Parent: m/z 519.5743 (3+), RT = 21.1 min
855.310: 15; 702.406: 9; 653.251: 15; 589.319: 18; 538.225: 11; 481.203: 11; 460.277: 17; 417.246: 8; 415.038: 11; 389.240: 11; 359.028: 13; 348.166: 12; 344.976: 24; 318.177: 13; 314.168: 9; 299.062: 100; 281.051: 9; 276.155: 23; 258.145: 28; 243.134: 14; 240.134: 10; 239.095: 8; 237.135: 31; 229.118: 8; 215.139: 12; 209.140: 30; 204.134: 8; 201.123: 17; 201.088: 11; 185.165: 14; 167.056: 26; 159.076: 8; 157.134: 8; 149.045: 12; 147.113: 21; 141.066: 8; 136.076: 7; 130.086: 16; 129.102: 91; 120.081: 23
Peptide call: HVEDGDSDLEAIEK
Confidence: 0.99
PTMs: none | Formula: C64H101N17O28 | Calculated monoisotopic mass: 1555.7002 Da | Error: +0.6 ppm | Backbone bonds with an ion: 10 of 13 | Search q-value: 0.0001 | Observed mass: 1555.701 Da | Order not shown by the fragments: H1-V2, E3-D4, S7-D8
Fragment assignments:
129.102: y1-H2O
130.086: y1-NH3
147.113: y1
209.140: a2
237.135: b2
258.145: y2-H2O
276.155: y2
348.166: b3-H2O
389.240: y3
460.277: y4
481.203: b4
538.225: b5
589.319: y5
653.251: b6
702.406: y6
855.310: b8

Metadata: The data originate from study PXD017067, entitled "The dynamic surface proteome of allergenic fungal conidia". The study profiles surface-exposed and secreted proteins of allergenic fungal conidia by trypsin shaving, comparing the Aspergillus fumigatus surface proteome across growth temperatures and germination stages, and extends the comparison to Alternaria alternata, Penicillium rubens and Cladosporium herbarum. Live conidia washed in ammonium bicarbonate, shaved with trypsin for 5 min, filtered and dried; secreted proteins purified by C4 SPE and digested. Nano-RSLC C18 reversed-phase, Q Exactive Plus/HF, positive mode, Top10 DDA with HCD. Experimental condition: organism: Alternaria alternata; material: resting conidia. The sample was digested using trypsin.